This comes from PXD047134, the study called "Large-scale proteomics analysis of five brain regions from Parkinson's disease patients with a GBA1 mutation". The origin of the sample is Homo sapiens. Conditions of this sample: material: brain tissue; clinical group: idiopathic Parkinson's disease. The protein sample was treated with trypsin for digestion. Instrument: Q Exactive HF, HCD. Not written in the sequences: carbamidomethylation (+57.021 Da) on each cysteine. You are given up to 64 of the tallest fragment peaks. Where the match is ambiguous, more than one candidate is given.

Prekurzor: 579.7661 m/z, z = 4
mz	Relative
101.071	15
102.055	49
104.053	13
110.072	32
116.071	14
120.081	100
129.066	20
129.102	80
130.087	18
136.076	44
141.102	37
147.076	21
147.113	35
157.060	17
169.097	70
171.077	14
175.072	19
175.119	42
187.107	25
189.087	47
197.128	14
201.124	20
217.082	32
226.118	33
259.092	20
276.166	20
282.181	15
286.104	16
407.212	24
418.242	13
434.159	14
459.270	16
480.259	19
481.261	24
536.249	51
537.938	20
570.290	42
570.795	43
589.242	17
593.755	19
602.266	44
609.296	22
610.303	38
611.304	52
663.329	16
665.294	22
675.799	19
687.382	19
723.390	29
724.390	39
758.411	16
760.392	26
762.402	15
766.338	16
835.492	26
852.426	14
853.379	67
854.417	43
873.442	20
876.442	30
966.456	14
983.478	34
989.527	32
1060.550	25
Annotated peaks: 120.081 [F immonium] | 853.379 [y7] | 536.249 [y4] | 102.055 [E immonium] | 602.266 [b10++] | 136.076 [Y immonium] | 175.119 [y1] | 110.072 [H immonium] | 407.212 [y3] | 665.294 [y5] | 276.166 [y2] | 675.799 [b11++] | 593.755 [b10-NH3++] | 589.242 [b5] | 766.338 [y6] | 966.456 [y8] | 104.053 [M immonium]
Best hit: KSEEDGKEYHFISTEEMTR 0.99
PTMs: none
Theoretical neutral mass: 2315.0376 Da
Precursor error: -1.0 ppm
Bond coverage: 10 of 18
Protein match: 55 kDa erythrocyte membrane protein (MPP1, Q00013)
Location: 323-341
Organism: Homo sapiens
Stretches of unproven order: K1-D5, G6-H10
Apparently also in the isolation window: QGVDADINGLR, 2+, precursor 579.30. Ions: 459.270 [y4] | 687.382 [y6] | 758.411 [y7] | 873.442 [y8] | 983.478 [b10]